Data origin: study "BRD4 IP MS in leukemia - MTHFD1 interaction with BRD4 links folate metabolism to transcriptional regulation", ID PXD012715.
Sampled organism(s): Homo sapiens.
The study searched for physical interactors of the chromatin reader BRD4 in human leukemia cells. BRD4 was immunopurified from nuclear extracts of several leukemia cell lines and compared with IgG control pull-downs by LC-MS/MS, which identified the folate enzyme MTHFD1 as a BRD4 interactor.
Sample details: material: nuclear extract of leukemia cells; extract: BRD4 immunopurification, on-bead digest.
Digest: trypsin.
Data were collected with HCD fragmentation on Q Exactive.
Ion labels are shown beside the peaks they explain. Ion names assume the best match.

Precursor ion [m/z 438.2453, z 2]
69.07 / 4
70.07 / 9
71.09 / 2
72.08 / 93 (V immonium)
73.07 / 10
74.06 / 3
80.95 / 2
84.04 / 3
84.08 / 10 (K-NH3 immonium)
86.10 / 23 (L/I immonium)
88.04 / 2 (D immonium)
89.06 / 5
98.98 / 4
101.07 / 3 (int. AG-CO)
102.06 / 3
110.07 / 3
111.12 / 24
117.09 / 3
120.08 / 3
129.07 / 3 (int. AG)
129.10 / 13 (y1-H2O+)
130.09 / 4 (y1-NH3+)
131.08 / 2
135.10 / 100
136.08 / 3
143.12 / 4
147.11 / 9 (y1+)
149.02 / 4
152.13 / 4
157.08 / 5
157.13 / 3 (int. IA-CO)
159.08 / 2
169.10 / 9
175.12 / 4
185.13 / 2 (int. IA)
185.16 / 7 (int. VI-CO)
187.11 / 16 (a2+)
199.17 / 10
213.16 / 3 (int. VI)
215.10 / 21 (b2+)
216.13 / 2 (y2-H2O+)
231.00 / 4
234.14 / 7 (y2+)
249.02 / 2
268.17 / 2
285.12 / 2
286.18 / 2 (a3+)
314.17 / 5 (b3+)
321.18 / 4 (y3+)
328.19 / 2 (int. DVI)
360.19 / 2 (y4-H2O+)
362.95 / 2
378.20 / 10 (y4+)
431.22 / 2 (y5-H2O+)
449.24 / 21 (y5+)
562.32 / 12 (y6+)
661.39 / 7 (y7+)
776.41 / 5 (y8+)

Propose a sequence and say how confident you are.
VDVIAGSSK
Chance of being right: 0.99

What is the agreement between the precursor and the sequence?
Using the theoretical m/z of 438.2453, one obtains an error of +0.1 ppm.

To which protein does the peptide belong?
Bromodomain-containing protein 4 (BRD4, O60885), residues 686 to 694.

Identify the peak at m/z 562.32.
m/z: 562.32 | Ion: y6+ | Description: the last 6 residues (IAGSSK), charge 1+

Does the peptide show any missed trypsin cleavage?
Zero missed sites.